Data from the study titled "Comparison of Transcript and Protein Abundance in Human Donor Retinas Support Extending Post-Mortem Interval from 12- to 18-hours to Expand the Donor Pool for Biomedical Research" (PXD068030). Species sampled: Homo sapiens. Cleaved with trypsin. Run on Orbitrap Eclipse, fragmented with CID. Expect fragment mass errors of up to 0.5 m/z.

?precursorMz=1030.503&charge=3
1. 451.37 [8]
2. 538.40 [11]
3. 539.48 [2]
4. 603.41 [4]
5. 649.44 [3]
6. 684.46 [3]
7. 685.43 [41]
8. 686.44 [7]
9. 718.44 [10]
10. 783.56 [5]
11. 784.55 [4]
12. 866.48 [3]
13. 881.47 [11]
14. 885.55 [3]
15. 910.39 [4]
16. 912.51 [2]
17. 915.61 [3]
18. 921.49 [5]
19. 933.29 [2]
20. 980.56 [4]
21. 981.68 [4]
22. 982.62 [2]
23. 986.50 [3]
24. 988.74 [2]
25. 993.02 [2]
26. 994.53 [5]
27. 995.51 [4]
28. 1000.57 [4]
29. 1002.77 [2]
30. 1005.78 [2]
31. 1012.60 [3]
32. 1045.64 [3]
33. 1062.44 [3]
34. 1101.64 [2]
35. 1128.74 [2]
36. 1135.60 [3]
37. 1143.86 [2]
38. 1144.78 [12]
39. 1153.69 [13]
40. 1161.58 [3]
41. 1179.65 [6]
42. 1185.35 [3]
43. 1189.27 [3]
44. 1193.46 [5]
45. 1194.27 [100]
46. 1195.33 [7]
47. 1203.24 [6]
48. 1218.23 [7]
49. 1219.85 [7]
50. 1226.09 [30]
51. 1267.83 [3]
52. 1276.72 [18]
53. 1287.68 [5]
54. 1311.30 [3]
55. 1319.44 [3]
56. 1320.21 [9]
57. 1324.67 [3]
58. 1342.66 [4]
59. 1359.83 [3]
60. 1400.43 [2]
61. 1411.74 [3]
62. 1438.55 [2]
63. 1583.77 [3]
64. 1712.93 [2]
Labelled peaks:
ion	m/z
y1 +K[TMTpro]	451.37
y2 +S	538.40
y3 +F	685.43
y5 +TV	885.55
y6 +D	1000.57
y7 +T	1101.64
b3 +[TMTpro]-AIN	603.41
b7	1062.44
b10 +TTM[Oxidation]	1411.74
b12 +TA	1583.77
b13 +E	1712.93
b14++ +E	921.49
b18++	1153.69
b19++ +V	1203.24
b20++ +F	1276.72
b21++ +S	1320.21
y9-H2O	1359.83
b18-H2O++	1144.78
b19-H2O++	1194.27
y2 isotope	539.48
y3 isotope	686.44
Suggested sequence: [TMTpro]-AINPC[Carbamidomethyl]SDTTM[Oxidation]TAEEFTDTVFSK[TMTpro]
ID confidence: 99%
Modifications: a TMTpro tag on the N-terminus, carbamidomethylation on C5, oxidation on M10 and a TMTpro tag on K22
Elemental formula: C120[13C]14H211N27[15N]4O47S2
Share of listed intensity explained: 58%
Bonds covered: 13 of 21
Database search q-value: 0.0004
Organism: Homo sapiens
Residues whose order the peaks leave open: A1-N3, P4-D7, T8-M10, T11-A12